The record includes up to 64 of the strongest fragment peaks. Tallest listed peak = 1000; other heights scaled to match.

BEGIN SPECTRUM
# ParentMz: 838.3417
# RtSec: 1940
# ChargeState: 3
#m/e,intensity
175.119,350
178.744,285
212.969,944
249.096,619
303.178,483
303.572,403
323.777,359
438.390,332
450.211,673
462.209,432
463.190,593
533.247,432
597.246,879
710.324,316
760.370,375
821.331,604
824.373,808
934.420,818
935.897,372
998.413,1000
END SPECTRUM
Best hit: QHVDPDETGGNDSYC(+71.04)NLM(+15.99)M(+15.99)QR 90%
Formula: C99H153N31O40S3
Calculated monoisotopic mass: 2512.0053 Da
Precursor mass error: -0.8 ppm
Backbone bonds with an ion: 8 of 20
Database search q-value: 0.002
Precursor neutral mass: 2512.003 Da
Order not shown by the fragments: Q1-E7, T8-Y14
Ion assignments:
y1	175.119
y2	303.178
y3	450.211
y4	597.246
y5	710.324
y6	824.373
y7	998.413
b7	821.331
y4-CH4SO	533.247
y6-CH4SO	760.370
y7-CH4SO	934.420
b2-NH3	249.096
b4-H2O	462.209
b4-NH3	463.190

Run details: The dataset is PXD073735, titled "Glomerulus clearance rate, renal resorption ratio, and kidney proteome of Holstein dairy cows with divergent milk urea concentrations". The sample was taken from Bos taurus. The sample: strain: German Holstein; material: kidney cortex and medulla; medium: total mixed ration, 15% crude protein. The proteins had been digested by trypsin. Mass spectrometer used: Q Exactive HF.